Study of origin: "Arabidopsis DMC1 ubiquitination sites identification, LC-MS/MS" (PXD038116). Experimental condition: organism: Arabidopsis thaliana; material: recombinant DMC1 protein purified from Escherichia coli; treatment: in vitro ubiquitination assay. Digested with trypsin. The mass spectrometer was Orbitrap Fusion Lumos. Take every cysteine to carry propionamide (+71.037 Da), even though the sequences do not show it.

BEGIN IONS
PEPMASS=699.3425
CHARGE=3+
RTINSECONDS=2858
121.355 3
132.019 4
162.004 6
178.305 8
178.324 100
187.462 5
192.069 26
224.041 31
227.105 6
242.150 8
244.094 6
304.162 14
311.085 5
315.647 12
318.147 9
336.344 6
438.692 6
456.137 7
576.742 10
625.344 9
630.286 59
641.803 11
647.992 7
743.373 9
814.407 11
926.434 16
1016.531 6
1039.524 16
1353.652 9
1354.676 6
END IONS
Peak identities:
304.16	y2 +ER
630.29	y5 +PND
315.65	y5^2
743.37	y6 +I
814.41	y7 +A
926.43	b7
1039.52	b8 +L
641.80	b10^2 +NE
1353.65	b11 +A
Hits: {"LDRWEPELNEAIPNDER": "probable"}
PTMs: none; Calculated monoisotopic mass: 2094.9970 Da; Share of listed intensity explained: 36%; Bonds covered: 6 of 16